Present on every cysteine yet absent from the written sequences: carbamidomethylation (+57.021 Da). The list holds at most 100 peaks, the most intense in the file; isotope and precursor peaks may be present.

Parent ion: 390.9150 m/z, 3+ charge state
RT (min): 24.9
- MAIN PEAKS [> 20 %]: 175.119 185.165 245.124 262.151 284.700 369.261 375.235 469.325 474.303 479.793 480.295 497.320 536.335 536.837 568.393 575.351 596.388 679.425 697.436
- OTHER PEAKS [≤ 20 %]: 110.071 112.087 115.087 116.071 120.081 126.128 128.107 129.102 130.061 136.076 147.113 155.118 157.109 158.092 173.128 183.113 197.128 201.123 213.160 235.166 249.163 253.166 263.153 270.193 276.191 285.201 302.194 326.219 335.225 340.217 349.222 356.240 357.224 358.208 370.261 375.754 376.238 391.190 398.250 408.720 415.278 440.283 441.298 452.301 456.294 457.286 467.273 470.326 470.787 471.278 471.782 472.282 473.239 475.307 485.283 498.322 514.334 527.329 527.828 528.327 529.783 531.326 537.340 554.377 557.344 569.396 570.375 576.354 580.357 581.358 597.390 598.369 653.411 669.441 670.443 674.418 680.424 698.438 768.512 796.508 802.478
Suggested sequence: VLRQVTVISR, 0.99
PTMs: none; Intensity explained: 78%; Measured neutral mass: 1169.723 Da; Residues the ladder does not order: none
Identified fragments:
mz,ion
112.09,immonium R-NH3
157.11,y1-H2O
158.09,y1-NH3
173.13,internal VT-CO
175.12,y1
183.11,internal VT-H2O
185.17,a2
201.12,internal VT
213.16,b2
245.12,y2-NH3
249.16,b4^2
262.15,y2
263.15,y2 iso1
270.19,internal LR
340.22,b6-H2O^2
349.22,b6^2
357.22,y3-H2O
358.21,y3-NH3
369.26,b3
370.26,b3 iso1
375.24,y3
376.24,y3 iso1
398.25,internal LRQ
456.29,y4-H2O
469.33,a4
470.33,a4 iso1
470.79,y8-H2O^2
471.28,y8-NH3^2
471.78,y8-NH3^2 iso1
472.28,y8-NH3^2 iso2
474.30,y4
475.31,y4 iso1
479.79,y8^2
480.30,y8^2 iso1
485.28,internal RQVT
497.32,b4
498.32,b4 iso1
527.33,y9-H2O^2
527.83,y9-H2O^2 iso1
528.33,y9-H2O^2 iso2
536.34,y9^2
536.84,y9^2 iso1
537.34,y9^2 iso2
557.34,y5-H2O
568.39,a5
569.40,a5 iso1
575.35,y5
576.35,y5 iso1
596.39,b5
597.39,b5 iso1
669.44,a6
670.44,a6 iso1
674.42,y6
679.43,b6-H2O
680.42,b6-H2O iso1
697.44,b6
698.44,b6 iso1
768.51,a7
796.51,b7
802.48,y7

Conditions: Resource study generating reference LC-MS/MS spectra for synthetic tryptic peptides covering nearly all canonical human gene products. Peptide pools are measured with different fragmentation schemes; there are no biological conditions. Conditions of this sample: run type: standard. MS/MS fragmentation: HCD. Material: synthetic peptides.